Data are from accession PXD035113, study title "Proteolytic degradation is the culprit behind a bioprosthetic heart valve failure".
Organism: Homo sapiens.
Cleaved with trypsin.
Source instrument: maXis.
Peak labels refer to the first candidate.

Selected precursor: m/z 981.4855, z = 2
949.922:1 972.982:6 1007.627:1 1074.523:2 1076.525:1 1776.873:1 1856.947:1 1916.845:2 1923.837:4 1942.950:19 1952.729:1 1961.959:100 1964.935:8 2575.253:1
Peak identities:
- 1074.52: y9
- 972.98: prec-NH3++
- 1961.96: prec
Candidate: (cam)-EPQVYTLPPSREEMTK
Conf.: very low
Competing matches: none found
Precursor neutral mass: 1960.956 Da